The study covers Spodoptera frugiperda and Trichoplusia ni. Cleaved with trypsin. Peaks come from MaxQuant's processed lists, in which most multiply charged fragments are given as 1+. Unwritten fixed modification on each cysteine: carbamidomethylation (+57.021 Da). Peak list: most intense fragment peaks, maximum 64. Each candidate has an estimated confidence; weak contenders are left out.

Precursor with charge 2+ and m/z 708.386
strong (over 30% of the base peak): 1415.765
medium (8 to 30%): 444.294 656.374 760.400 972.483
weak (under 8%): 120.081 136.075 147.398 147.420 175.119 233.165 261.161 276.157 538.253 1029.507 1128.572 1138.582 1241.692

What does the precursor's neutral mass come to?
Take the m/z, subtract 1.00728, multiply what remains by 2, and you get 1414.757 Da.

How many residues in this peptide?
12 residues in total.

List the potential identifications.
FIVERDPDGVLR
Conf.: 99%

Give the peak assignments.
y1 (175.119) | y4 (444.294) | y6 (656.374) | b2 (261.161) | b6 (760.400) | b8 (972.483) | b9 (1029.507) | b10 (1128.572) | y10-NH3 (1138.582) | a2 (233.165) | parent (1415.765) | imm. F (120.081)

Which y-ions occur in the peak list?
y1, y4 and y6.